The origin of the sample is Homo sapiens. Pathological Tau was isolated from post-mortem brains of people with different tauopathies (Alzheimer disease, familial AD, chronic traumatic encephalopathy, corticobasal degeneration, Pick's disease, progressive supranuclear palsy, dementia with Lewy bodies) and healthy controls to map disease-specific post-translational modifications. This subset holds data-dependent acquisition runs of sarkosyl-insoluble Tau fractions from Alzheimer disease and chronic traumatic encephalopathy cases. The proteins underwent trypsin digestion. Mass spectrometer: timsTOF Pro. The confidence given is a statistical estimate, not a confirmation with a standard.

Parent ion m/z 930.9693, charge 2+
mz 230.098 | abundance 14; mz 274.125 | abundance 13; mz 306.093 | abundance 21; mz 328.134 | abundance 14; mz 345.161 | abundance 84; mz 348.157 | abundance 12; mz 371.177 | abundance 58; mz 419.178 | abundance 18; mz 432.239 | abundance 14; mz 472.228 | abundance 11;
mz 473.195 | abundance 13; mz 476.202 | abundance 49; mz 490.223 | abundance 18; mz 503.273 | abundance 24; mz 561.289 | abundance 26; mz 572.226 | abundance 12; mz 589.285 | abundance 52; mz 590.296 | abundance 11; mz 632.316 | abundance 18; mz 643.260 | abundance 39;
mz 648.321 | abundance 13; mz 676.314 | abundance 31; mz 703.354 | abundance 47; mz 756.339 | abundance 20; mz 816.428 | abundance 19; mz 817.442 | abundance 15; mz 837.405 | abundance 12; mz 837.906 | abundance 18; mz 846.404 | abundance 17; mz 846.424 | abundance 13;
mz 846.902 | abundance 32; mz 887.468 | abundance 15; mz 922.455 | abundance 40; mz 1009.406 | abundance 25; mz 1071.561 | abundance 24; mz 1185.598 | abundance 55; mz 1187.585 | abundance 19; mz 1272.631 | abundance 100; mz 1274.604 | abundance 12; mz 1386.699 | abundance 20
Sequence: AVC(pam)MLSNT(-h2o)TAIAEAWAR
Certainty: toss-up
Competing matches: AVC(pam)MLSNTT(-h2o)AIAEAWAR (toss-up)
Interpreted peaks, assuming the first: 432.239 = y3 | 503.273 = y4 | 632.316 = y5 | 703.354 = y6 | 816.428 = y7 | 887.468 = y8 | 1071.561 = y10 | 1185.598 = y11 | 1272.631 = y12 | 345.161 = b3 | 476.202 = b4 | 589.285 = b5 | 676.314 = b6 | 837.405 = y15-NH3 2+ | 561.289 = a5 | 648.321 = a6 | 922.455 = precursor-NH3 2+ | 274.125 = internal VC(pam) | 306.093 = internal C(pam)M | 419.178 = internal C(pam)ML | 837.906 = y15-NH3 2+ isotope